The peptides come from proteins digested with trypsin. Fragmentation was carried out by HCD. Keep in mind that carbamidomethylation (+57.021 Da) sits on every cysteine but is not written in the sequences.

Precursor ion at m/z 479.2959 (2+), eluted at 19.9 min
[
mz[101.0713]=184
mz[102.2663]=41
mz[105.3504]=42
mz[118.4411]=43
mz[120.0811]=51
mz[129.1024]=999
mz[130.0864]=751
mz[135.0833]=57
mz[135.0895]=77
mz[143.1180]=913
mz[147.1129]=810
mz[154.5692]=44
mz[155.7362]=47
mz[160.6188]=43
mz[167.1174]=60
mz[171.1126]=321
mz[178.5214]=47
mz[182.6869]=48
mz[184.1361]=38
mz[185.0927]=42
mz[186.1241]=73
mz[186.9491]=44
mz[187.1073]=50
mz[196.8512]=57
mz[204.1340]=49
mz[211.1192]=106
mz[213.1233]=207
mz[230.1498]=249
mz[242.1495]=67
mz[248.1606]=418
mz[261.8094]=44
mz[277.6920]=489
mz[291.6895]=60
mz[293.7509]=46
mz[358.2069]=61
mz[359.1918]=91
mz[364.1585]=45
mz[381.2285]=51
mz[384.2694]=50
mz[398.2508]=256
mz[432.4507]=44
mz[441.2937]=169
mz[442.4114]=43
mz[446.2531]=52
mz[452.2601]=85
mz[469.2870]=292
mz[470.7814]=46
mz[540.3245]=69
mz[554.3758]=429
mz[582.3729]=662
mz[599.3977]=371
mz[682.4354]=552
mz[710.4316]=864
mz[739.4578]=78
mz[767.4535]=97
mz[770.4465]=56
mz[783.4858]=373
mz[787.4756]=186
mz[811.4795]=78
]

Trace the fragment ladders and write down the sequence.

The precursor at m/z 479.2959, charge 2+, has a neutral mass of 956.577 Da.

Stepping through the y ions from the C-terminus, beginning from water plus a proton (19.018):
y1 147.1129: +128.0951 = K
y2 248.1606: +101.0477 = T
y ion 787.4756: +539.3150 = a gap, not read here
The whole peptide (MH+) lies 170.11 above the last y ion, matching a mass that would fit A + V, or G + L/I

b ions, from the N-terminus, starting at a proton (1.007):
b2 171.1126: +170.1053 = a mass that would fit A + V, or G + L/I
b3 242.1495: +71.0369 = A
b4 398.2508: +156.1013 = R
b5 469.2870: +71.0362 = A
b6 582.3729: +113.0859 = L/I
b7 710.4316: +128.0587 = Q
b8 811.4795: +101.0479 = T
How far from the last b ion to MH+ minus water? 128.09 = K

From these steps alone: [170.1053 Da]ARALQTK. I and L are not distinguished.

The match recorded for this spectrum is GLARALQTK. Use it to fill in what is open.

Gap 170.1053 -> GL (170.106)
Whole peptide: calculated 956.577 Da, measured 956.577.

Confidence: confident
Marked peaks: {"immonium Q": 101.07, "y1-H2O": 129.10, "y1-NH3": 130.09, "a2": 143.12, "y1": 147.11, "b2": 171.11, "y2-H2O": 230.15, "b3": 242.15, "y2": 248.16, "b6++": 291.69, "y3-H2O": 358.21, "y3-NH3": 359.19, "b4-NH3": 381.23, "b4": 398.25, "a5": 441.29, "b5-NH3": 452.26, "b5": 469.29, "p-NH3++": 470.78, "a6": 554.38, "b6": 582.37, "a7": 682.44, "b7": 710.43, "y7-NH3": 770.45, "a8": 783.49, "y7": 787.48, "b8": 811.48}